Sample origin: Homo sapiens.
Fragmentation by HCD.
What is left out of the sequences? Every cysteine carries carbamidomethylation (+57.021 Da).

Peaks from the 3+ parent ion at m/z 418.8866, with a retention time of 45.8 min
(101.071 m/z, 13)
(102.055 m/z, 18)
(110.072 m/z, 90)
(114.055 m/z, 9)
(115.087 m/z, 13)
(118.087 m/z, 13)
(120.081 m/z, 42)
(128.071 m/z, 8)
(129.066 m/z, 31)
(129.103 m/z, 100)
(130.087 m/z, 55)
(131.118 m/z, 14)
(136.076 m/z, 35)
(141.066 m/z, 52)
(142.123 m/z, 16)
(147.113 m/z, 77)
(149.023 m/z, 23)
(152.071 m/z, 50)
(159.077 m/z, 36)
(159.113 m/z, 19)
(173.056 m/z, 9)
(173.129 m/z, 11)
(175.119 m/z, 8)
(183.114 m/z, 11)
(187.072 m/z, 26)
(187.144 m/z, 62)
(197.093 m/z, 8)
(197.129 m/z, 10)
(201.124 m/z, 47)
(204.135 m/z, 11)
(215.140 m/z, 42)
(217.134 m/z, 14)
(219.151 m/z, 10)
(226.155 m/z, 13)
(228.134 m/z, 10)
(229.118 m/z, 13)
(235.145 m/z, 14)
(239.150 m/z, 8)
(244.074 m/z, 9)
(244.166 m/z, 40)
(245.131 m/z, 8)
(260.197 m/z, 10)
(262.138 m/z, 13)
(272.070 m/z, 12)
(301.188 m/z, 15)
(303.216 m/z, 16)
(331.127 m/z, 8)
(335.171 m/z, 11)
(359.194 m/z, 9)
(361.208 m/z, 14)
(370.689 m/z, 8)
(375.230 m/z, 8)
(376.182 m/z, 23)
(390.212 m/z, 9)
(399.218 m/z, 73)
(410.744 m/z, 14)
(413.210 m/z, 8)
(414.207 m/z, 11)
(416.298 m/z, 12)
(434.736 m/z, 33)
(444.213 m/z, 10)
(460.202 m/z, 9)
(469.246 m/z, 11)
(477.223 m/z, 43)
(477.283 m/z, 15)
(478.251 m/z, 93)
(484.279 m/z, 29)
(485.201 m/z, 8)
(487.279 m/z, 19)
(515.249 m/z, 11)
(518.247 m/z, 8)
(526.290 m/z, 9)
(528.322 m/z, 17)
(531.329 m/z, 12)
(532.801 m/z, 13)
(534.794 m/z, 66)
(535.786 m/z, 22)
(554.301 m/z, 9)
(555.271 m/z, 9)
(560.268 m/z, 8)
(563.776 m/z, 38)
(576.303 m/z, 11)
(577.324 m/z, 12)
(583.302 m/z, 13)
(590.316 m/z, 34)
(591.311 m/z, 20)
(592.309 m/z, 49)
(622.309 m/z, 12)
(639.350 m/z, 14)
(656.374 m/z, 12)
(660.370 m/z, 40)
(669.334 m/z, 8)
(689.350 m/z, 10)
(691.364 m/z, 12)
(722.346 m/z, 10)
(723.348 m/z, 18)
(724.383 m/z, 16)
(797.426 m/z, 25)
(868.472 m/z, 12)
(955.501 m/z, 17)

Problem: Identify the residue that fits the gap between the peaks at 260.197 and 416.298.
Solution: For a gap of 156.101, the match is arginine (R), with residue mass 156.101.

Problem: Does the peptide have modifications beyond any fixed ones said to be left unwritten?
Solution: Nope.

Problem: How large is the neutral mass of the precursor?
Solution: 1253.638 Da [(m/z − 1.00728) × 3].

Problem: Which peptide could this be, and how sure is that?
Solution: ADISAHEDRLK
Estimated confidence: 99%

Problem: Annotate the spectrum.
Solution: 102.055 = immonium E, 110.072 = immonium H, 129.103 = y1-H2O+, 130.087 = y1-NH3+, 147.113 = y1+, 159.077 = a2+, 187.072 = b2+, 260.197 = y2+, 390.212 = y6-H2O++, 399.218 = y6++, 413.210 = p-NH3+++, 416.298 = y3+, 434.736 = y7++, 469.246 = y8-H2O++, 478.251 = y8++, 531.329 = y4+, 534.794 = y9++, 583.302 = y10-H2O++, 592.309 = y10++, 660.370 = y5+, 797.426 = y6+, 868.472 = y7+, 955.501 = y8+

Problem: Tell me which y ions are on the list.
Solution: y1, y2, y3, y4, y5, y6, y7, y8, y9 and y10.

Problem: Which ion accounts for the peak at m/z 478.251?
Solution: At m/z 478.251: y8++, corresponding to the last 8 residues (SAHEDRLK), charge 2+.

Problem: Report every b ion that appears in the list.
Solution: b2.

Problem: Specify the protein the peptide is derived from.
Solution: Spectrin alpha chain, non-erythrocytic 1 (SPTAN1, Q13813), residues 1705 to 1715.